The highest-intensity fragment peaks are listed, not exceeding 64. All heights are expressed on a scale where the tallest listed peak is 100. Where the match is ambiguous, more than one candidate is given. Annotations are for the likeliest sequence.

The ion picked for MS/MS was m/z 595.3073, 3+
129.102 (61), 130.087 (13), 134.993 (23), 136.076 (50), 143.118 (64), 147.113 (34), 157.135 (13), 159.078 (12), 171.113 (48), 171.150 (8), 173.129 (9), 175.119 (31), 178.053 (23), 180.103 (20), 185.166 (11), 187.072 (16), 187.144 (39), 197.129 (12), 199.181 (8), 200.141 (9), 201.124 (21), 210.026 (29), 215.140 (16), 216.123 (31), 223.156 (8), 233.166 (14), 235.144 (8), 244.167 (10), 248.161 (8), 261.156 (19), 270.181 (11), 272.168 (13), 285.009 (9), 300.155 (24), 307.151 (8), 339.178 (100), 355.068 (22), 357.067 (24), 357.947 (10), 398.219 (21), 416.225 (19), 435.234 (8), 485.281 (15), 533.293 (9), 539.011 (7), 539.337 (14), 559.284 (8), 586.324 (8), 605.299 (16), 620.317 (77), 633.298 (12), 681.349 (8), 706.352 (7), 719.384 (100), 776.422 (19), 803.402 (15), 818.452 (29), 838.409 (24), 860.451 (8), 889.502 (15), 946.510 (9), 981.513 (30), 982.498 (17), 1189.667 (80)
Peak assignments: 175.119 y1, 272.168 y2, 435.234 y3, 620.317 y5, 719.384 y6, 818.452 y7, 981.513 y8, 171.113 b2, 270.181 b3, 803.402 b8, 143.118 a2, 136.076 Y immonium
Candidate sequences:
* AVVASDIM(ox)YVVGQYPR - secure
Modified residues: oxidation on M8; From protein: Exportin-1 (CRM1, P30822); Residues: 549-564; Taxon: Saccharomyces cerevisiae; Measured neutral mass: 1782.900 Da; Order taken from the database: A1-V2, A4-M8, G12-Q13

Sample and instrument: Species in the dataset: Chlamydomonas reinhardtii and Saccharomyces cerevisiae. Conditions of this sample: material: cell lysate; medium: full medium with 2% glucose; extract: GFP-Trap co-immunoprecipitation, on-bead tryptic digest. Peptides were generated by digestion with trypsin. Mass spectrometer: Q Exactive HF. Fragment peaks have been charge-reduced to 1+ wherever their charge could be determined.